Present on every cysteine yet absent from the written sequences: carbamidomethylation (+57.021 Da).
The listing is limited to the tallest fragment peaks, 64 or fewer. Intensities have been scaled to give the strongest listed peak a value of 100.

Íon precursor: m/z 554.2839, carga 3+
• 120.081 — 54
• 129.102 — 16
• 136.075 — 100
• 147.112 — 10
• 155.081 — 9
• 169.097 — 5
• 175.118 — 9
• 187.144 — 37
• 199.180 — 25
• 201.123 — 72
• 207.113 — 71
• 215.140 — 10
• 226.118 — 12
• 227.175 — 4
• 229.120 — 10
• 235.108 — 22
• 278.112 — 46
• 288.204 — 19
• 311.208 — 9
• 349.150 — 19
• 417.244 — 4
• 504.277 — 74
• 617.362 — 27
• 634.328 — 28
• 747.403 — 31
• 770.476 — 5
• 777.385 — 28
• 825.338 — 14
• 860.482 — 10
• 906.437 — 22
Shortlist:
* LLQDWVECLSELR (0.99)
PTMs: only the fixed ones; Calculated monoisotopic mass: 1659.8290 Da; Bonds covered: 8 of 12; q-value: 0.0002; Species: Pseudomonas putida
Peak identities: 175.118 = y1, 199.180 = a2, 227.175 = b2, 288.204 = y2, 417.244 = y3, 504.277 = y4, 617.362 = y5, 777.385 = y6, 906.437 = y7

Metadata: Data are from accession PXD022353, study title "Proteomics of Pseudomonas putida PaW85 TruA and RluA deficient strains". Sample organism: Pseudomonas putida KT2440. The proteins were cleaved with trypsin. Data were collected on LTQ Orbitrap XL.